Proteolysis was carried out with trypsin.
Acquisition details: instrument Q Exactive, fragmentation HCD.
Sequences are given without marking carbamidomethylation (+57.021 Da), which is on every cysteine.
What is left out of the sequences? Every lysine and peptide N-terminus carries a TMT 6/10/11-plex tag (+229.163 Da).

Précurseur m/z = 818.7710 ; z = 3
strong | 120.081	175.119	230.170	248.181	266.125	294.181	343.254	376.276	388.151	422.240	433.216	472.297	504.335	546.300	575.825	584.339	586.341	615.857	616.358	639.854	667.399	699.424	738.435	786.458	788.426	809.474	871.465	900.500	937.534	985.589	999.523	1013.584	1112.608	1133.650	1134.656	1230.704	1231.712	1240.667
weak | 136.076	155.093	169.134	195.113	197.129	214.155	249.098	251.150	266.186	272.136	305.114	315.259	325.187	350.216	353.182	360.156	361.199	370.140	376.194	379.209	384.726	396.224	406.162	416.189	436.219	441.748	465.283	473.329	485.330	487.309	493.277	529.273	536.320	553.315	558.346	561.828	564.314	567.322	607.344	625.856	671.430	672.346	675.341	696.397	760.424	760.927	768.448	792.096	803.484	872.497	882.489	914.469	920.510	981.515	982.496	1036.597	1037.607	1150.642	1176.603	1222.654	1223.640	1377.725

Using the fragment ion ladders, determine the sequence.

The precursor sits at m/z 818.7710 with charge 3+, so the neutral mass is 2453.291 Da.

y ions: C-terminus first, starting mass water plus a proton (19.018):
y1 175.119: +156.101 = R
y3 376.194: +201.075 = a gap that could be N + S
y4 433.216: +57.022 = G
y5 546.300: +113.084 = L/I
y6 675.341: +129.041 = E
y7 788.426: +113.085 = L/I
y(n) 1176.603: +388.177 = a stretch that the mass alone does not identify
Delta (MH+ - last y): 1277.70 = a stretch that the mass alone does not identify

b ladder as read from the N-terminus, with a proton (1.007) as the base:
b1 343.254: +342.247 = L/I with the terminal +229.16
b2 472.297: +129.043 = E
b3 586.341: +114.044 = N
b4 699.424: +113.083 = L/I
b5 786.458: +87.034 = S
b6 900.500: +114.042 = N
b7 1013.584: +113.084 = L/I
b8 1150.642: +137.058 = H

Given the precursor mass, the b ion at 1150.642 and the y ion at 1176.603 break bonds that are 128.06 apart: Q

These steps get as far as LENLSNLHQ[388.177]LELG[201.075]R, leaving the gaps open. L is written for L/I.

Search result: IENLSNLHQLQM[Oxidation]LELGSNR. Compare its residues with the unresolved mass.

LQM[Oxidation] weighs 388.178, for the gap of 388.177.
SN weighs 201.075, for the gap of 201.075.
The whole peptide comes to 2453.290 Da, against 2453.291 measured.

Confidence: 99%
Labelled peaks: 900.500 (b6), 1013.584 (b7), 230.170 (intact tag), 1112.608 (y10-CH4SO), 586.341 (b3), 1240.667 (y11-CH4SO), 639.854 (b9^2), 999.523 (y9-CH4SO), 871.465 (y8-CH4SO), 546.300 (y5), 786.458 (b5), 699.424 (b4), 575.825 (b8^2), 788.426 (y7), 343.254 (b1), 985.589 (a7), 175.119 (y1), 472.297 (b2), 433.216 (y4), 315.259 (a1), 768.448 (b5-H2O), 675.341 (y6), 1377.725 (y12-CH4SO), 882.489 (b6-H2O), 671.430 (a4), 1150.642 (b8), 1176.603 (y10), 416.189 (y4-NH3), 760.927 (b11^2 iso1), 376.194 (y3), 696.397 (b10^2), 272.136 (y2-NH3), 760.424 (b11^2), 529.273 (y5-NH3), 379.209 (internal LHQ), 558.346 (a3)